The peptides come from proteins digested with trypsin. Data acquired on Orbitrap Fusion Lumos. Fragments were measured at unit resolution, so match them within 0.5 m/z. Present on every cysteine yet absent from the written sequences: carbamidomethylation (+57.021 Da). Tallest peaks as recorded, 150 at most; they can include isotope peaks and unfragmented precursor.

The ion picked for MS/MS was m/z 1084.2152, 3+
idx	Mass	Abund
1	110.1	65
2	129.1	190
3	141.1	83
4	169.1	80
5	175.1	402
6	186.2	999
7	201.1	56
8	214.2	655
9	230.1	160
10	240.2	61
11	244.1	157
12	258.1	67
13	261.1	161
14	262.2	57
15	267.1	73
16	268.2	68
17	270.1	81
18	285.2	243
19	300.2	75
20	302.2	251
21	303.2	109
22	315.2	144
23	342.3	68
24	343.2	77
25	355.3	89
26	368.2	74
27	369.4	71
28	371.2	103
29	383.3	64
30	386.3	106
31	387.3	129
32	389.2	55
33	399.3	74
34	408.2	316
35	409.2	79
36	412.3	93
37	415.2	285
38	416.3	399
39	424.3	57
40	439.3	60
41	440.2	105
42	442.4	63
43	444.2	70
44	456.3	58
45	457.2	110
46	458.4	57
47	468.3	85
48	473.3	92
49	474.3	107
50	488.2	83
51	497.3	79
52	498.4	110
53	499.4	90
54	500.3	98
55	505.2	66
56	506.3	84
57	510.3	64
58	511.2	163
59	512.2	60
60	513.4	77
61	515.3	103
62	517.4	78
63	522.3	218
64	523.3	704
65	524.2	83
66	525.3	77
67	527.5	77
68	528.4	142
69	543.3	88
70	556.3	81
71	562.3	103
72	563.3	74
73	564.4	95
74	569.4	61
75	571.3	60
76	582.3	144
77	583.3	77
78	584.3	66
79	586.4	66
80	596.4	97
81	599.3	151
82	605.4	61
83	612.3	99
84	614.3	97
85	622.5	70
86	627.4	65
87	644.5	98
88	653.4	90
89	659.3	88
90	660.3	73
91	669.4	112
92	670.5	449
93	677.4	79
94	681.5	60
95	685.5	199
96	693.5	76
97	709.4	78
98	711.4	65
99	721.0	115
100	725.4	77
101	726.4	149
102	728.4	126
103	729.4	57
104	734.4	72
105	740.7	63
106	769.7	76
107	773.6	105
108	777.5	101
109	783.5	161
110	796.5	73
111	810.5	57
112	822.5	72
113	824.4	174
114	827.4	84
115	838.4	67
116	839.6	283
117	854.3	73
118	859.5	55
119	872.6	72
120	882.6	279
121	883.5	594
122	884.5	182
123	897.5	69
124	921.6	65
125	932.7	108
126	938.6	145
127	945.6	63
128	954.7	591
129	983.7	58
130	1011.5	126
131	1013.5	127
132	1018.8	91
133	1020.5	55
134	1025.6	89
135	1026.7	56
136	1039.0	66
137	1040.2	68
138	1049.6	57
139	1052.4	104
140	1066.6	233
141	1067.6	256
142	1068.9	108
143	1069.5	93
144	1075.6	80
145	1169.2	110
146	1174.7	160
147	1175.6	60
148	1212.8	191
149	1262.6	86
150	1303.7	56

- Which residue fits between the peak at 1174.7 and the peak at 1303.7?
  Peak-to-peak difference 129.0; matches glutamate (E), residue mass 129.0.

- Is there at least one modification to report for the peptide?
  No, nothing to report.

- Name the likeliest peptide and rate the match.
  NVAGDAAEVSSITKPGAEIHEYQPTPGDIKR
Match confidence: 99%

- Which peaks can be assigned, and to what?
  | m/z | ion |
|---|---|
| 186.2 | a2 |
| 214.2 | b2 |
| 883.5 | y8 |
| 954.7 | y17(2+) |
| 175.1 | y1 |
| 416.3 | y3 |
| 285.2 | b3 |
| 685.5 | y6 |
| 1212.8 | y22(2+) |
| 884.5 | y8 13C |
| 511.2 | b6-17 |
| 1174.7 | y10 |
| 599.3 | b7 |
| 582.3 | b7-17 |
| 528.4 | b6 |
| 728.4 | b8 |
| 1011.5 | y9 |
| 721.0 | b15(2+) or y12(2+) |
| 1169.2 | y21(2+) |
| 457.2 | b5 |
| 440.2 | b5-17 |
| 777.5 | y13(2+) |
| 500.3 | a6 |
| 1018.8 | y18(2+) |
| 506.3 | y9(2+) |
| 827.4 | b9 |
| 513.4 | y4-18 |
| 399.3 | y3-17 |
| 267.1 | b3-18 |
| 342.3 | b4 |
| 1039.0 | b21(2+) |
| 110.1 | Imm-H |
| 711.4 | b8-17 |
| 510.3 | b6-18 |
| 512.2 | b6-17 13C |
| 729.4 | b8 13C |
| 1303.7 | y11 |

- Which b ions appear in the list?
  b2, b3, b4, b5, b6, b7, b8, b9 and b21.

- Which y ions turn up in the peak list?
  y1, y3, y6, y8, y9, y10, y11, y13, y17, y18, y21 and y22.

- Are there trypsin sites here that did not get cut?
  1 in total, after K30.

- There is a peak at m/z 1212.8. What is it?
  The peak at m/z 1212.8 is assigned to y22(2+), which represents the last 22 residues (SSITKPGAEIHEYQPTPGDIKR), charge 2+.